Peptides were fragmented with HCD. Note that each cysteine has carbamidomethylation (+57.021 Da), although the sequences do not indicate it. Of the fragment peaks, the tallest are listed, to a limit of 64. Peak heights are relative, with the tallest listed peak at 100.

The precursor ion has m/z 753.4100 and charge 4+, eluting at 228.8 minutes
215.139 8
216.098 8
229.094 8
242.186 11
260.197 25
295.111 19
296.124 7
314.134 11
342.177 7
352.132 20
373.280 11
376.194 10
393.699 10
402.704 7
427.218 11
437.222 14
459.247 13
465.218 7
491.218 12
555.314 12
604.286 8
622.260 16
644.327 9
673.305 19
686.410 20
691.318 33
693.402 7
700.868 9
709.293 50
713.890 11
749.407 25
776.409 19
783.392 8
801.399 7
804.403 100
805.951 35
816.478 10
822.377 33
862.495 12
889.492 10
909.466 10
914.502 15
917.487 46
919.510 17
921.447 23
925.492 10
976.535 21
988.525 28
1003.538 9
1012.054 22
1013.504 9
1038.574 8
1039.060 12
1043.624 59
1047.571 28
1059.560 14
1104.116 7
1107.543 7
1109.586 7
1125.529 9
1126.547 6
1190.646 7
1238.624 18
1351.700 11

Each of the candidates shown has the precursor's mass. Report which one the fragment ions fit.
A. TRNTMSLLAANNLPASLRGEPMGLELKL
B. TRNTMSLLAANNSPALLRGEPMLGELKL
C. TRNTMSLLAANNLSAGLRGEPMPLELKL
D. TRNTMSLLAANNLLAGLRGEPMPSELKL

D fits best.

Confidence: 99%
Annotation: 216.098 [internal NT], 229.094 [internal NN], 242.186 [y2-H2O], 260.197 [y2], 296.124 [internal PSE-H2O], 314.134 [internal PSE], 342.177 [internal NNL], 373.280 [y3], 393.699 [b7-H2O++], 402.704 [b7++], 427.218 [internal PSEL], 459.247 [b8++], 555.314 [internal PSELK], 604.286 [b5], 644.327 [b12++], 673.305 [b6-H2O], 686.410 [y6], 691.318 [b6], 700.868 [b13++], 713.890 [y13++], 749.407 [y14++], 776.409 [a7], 804.403 [b7], 805.951 [y15++], 862.495 [y16++], 889.492 [a8], 914.502 [y8], 917.487 [b8], 919.510 [y17++], 976.535 [y18++], 988.525 [b9], 1003.538 [y19-NH3++], 1012.054 [y19++], 1038.574 [y20-H2O++], 1039.060 [y20-NH3++], 1047.571 [y20++], 1059.560 [b10], 1104.116 [y21++]